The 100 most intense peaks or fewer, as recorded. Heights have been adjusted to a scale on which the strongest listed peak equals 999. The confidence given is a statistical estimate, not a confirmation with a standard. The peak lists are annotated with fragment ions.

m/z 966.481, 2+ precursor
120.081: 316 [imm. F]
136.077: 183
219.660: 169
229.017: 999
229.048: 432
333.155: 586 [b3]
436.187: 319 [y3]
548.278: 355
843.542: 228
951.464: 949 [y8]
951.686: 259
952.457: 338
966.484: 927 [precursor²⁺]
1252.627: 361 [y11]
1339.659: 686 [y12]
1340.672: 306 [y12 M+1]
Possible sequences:
- FGQFISSTLPTFAVC[Carbamidomethyl]EK (fairly confident, 90%)
Chemical formula: C89H134N20O26S; Intensity explained: 60%; Cleavages seen: 5 of 16; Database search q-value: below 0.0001; Protein match: WD repeat and FYVE domain-containing protein 3 (WDFY3, Q8IZQ1); Species: Homo sapiens; Neutral mass: 1930.947 Da

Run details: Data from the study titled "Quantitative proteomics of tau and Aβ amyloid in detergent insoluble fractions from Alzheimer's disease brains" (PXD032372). Sample from Homo sapiens. Sample details: material: frontal cortex; clinical group: Alzheimer's disease. Cleaved with trypsin. The mass spectrometer used was Orbitrap Eclipse, with HCD as the fragmentation method.